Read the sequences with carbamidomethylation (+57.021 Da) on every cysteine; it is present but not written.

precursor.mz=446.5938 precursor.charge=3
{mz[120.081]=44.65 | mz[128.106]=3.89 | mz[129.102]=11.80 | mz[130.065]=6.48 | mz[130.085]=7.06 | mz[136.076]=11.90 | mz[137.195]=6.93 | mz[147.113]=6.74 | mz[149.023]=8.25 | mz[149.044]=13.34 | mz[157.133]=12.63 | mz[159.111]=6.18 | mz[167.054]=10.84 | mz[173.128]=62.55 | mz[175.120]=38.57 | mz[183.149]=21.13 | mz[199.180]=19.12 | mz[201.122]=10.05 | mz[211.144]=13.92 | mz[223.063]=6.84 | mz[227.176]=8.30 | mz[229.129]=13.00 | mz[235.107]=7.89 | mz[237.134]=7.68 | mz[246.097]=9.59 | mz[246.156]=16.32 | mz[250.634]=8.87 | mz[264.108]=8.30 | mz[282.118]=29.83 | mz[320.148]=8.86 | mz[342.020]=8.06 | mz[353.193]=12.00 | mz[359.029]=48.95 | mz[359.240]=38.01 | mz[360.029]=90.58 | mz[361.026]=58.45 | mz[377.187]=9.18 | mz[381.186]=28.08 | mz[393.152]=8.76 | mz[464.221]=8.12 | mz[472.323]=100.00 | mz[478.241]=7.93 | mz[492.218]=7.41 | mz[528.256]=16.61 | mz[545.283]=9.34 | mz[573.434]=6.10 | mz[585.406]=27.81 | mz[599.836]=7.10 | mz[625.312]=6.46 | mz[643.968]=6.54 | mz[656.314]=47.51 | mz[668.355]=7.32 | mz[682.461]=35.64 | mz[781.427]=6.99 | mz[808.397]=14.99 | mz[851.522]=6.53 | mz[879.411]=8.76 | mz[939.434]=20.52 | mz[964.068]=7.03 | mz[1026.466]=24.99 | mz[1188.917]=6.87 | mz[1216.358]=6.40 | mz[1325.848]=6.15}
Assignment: GSHVFQPLLIAR
ID confidence: confident
Chemical formula: C62H100N18O15 | Share of listed intensity explained: 47% | Bond coverage: 9 of 11 | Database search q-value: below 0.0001 | Precursor neutral mass: 1336.760 Da | Stretches of unproven order: G1-H3
Interpreted peaks: imm F 120.081 | y1 175.120 | PL-CO internal 183.149 | LL-CO internal 199.180 | PL internal 211.144 | LL internal 227.176 | y2-NH3 229.129 | HV internal 237.134 | y2 246.156 | b3-H2O 264.108 | b3 282.118 | b6-NH3^2 320.148 | a4 353.193 | y3 359.240 | b7^2 377.187 | b4 381.186 | y4 472.323 | b5 528.256 | y5 585.406 | b6 656.314 | y6 682.461

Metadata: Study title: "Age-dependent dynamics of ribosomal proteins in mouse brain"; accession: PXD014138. Sample organism: Mus musculus. Sample details: strain: CD-1 IGS. Peptides were produced with trypsin as the protease. The mass spectrometer used for acquisition was Orbitrap Fusion.